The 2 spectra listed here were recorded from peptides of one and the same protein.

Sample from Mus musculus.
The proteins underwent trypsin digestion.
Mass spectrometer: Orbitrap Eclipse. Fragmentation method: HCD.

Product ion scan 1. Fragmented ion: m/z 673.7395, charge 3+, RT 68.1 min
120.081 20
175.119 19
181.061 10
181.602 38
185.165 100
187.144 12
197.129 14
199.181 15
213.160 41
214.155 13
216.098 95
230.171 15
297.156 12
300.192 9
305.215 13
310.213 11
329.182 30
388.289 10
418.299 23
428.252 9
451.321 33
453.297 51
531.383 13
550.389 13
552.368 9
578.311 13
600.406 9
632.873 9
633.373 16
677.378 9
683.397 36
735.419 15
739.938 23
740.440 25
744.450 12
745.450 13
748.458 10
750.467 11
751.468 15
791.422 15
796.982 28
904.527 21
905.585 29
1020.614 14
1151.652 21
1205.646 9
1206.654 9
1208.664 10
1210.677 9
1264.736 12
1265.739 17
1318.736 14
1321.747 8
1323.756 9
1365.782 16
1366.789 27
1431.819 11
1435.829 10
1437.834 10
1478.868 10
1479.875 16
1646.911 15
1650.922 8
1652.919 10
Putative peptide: IVSQLLTLMDGLK(+304.21)QR
Conf.: 99%
Assigned peaks:
120.081 20 ?
175.119 19 y1
181.061 10 ?
181.602 38 ?
185.165 100 a2
187.144 12 ?
197.129 14 ?
199.181 15 ?
213.160 41 b2
214.155 13 ?
216.098 95 ?
230.171 15 ?
297.156 12 ?
300.192 9 b3
305.215 13 cleaved tag
310.213 11 ?
329.182 30 int(SQL)
388.289 10 ?
418.299 23 ?
428.252 9 b4
451.321 33 ?
453.297 51 y5++
531.383 13 ?
550.389 13 ?
552.368 9 ?
578.311 13 ?
600.406 9 ?
632.873 9 y8++
633.373 16 ?
677.378 9 ?
683.397 36 y9++
735.419 15 ?
739.938 23 y10++
740.440 25 y10++ isotope
744.450 12 ?
745.450 13 ?
748.458 10 ?
750.467 11 ?
751.468 15 ?
791.422 15 ?
796.982 28 ?
904.527 21 ?
905.585 29 y5
1020.614 14 y6
1151.652 21 y7
1205.646 9 ?
1206.654 9 ?
1208.664 10 ?
1210.677 9 ?
1264.736 12 y8
1265.739 17 y8 isotope
1318.736 14 ?
1321.747 8 ?
1323.756 9 ?
1365.782 16 y9
1366.789 27 ?
1431.819 11 ?
1435.829 10 ?
1437.834 10 ?
1478.868 10 y10
1479.875 16 y10 isotope
1646.911 15 ?
1650.922 8 ?
1652.919 10 ?

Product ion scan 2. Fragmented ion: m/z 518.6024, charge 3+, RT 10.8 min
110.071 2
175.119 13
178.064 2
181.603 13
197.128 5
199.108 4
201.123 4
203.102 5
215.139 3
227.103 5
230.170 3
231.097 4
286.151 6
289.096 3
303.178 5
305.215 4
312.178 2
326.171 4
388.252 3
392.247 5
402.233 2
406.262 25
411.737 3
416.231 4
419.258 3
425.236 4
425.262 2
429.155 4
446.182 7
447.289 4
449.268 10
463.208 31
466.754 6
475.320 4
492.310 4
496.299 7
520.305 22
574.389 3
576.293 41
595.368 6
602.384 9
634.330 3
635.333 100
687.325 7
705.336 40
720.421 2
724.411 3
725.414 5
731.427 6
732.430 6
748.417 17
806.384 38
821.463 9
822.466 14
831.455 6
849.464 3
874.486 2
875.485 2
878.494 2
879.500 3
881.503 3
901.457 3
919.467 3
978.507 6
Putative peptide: (+304.21)-SGADLTEIC(+57.02)QR
Conf.: 99%
Assigned peaks:
110.071 2 ?
175.119 13 y1
178.064 2 ?
181.603 13 ?
197.128 5 int(LT-H2O)
199.108 4 ?
201.123 4 ?
203.102 5 int(TE-CO)
215.139 3 int(LT)
227.103 5 ?
230.170 3 ?
231.097 4 int(TE)
286.151 6 y2-NH3
289.096 3 int(C(+57.02)Q)
303.178 5 y2
305.215 4 cleaved tag
312.178 2 ?
326.171 4 ?
388.252 3 ?
392.247 5 b1
402.233 2 ?
406.262 25 ?
411.737 3 ?
416.231 4 ?
419.258 3 ?
425.236 4 ?
425.262 2 ?
429.155 4 ?
446.182 7 y3-NH3
447.289 4 ?
449.268 10 b2
463.208 31 y3
466.754 6 ?
475.320 4 ?
492.310 4 a3
496.299 7 ?
520.305 22 b3
574.389 3 ?
576.293 41 y4
595.368 6 ?
602.384 9 ?
634.330 3 ?
635.333 100 b4
687.325 7 y5-H2O
705.336 40 y5
720.421 2 a5
724.411 3 ?
725.414 5 ?
731.427 6 ?
732.430 6 ?
748.417 17 b5
806.384 38 y6
821.463 9 ?
822.466 14 ?
831.455 6 b6-H2O
849.464 3 b6
874.486 2 ?
875.485 2 ?
878.494 2 ?
879.500 3 ?
881.503 3 ?
901.457 3 y7-H2O
919.467 3 y7
978.507 6 b7

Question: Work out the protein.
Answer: Transitional endoplasmic reticulum ATPase (Vcp, Q01853).

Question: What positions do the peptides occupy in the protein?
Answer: IVSQLLTLMDGLKQR (324-338), SGADLTEICQR (683-693).

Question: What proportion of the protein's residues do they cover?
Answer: 3% coverage, from 26 of 806 residues.